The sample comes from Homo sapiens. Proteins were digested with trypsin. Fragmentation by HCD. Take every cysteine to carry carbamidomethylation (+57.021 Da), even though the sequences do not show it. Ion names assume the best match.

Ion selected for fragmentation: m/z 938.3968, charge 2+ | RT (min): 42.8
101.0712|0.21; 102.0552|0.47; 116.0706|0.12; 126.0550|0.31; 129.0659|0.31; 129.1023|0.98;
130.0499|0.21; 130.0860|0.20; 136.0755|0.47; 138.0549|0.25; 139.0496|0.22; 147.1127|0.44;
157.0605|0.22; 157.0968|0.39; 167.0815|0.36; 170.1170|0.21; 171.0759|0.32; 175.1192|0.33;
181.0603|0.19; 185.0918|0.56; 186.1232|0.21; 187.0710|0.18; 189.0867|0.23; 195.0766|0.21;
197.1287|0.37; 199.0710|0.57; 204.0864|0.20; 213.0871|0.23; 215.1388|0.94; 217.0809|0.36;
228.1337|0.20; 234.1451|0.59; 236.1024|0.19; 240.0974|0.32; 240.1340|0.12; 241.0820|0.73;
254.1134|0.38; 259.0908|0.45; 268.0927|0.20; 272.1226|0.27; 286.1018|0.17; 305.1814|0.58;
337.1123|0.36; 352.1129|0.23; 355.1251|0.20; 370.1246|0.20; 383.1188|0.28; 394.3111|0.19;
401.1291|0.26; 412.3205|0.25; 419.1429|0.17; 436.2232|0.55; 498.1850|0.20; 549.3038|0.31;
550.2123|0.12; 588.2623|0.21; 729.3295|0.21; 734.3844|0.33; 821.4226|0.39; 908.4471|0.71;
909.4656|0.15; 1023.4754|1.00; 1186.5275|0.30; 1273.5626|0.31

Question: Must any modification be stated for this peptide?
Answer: Yes. Modification list: deamidation on N9.

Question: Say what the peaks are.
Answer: 147.11 [y1 +K]; 234.15 [y2 +S]; 305.18 [y3 +A]; 436.22 [y4 +M]; 549.30 [y5 +L]; 734.38 [y7 +GQ]; 821.42 [y8 +S]; 908.45 [y9 +S]; 1023.48 [y10 +N[Deamidated]]; 1186.53 [y11 +Y]; 1273.56 [y12 +S]; 729.33 [y14++ +PS]; 217.08 [b2 +ES]; 419.14 [b4 +SD]; 129.10 [y1-H2O]; 130.09 [y1-NH3]; 199.07 [b2-H2O]; 286.10 [b3-H2O]; 401.13 [b4-H2O]; 498.19 [b5-H2O]; 102.06 [a1]; 189.09 [a2]; 157.10 [int PS-CO]; 167.08 [int PS-H2O]; 185.09 [int PS]; 213.09 [int DP]; 254.11 [int PSS-H2O]; 272.12 [int PSS]; 550.21 [int PSSYN[Deamidated]]; 101.07 [imm. Q]; 136.08 [imm. Y]

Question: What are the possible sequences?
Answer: ESSDPSSYN[Deamidated]SSGQLMASK, 0.99